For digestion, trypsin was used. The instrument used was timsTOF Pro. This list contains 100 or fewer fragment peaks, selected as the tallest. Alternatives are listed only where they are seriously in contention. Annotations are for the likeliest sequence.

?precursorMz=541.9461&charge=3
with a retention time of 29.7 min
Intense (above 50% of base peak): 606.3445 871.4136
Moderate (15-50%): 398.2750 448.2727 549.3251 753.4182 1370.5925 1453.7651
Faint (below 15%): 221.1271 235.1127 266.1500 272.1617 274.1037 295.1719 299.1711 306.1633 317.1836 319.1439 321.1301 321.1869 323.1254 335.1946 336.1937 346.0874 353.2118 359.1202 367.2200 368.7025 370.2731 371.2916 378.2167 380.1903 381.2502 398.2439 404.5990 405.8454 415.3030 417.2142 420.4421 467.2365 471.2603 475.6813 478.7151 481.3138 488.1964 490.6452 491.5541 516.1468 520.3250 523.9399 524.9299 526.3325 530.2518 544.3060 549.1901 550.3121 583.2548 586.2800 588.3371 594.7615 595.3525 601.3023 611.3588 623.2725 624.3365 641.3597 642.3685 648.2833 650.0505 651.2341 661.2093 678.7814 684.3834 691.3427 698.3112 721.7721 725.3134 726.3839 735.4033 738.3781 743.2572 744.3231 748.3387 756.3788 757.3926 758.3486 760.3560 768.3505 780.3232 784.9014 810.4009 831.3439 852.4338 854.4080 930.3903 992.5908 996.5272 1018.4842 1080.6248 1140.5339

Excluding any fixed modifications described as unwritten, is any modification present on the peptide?
Nope.

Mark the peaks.
335.1946 (y3), 448.2727 (y4), 549.3251 (y5), 606.3445 (y6), 753.4182 (y7), 398.2750 (b4), 526.3325 (b5), 641.3597 (b6), 321.1869 (b6^2+), 756.3788 (b7), 871.4136 (b8), 1018.4842 (b9), 317.1836 (y3-H2O), 588.3371 (y6-H2O), 735.4033 (y7-H2O), 368.7025 (y7-NH3^2+), 381.2502 (b4-NH3), 624.3365 (b6-NH3), 738.3781 (b7-H2O), 272.1617 (int(GTI)), 346.0874 (int(DDD)), 359.1202 (int(QDD))

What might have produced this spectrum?
KLGVQDDDFGTISTK (high)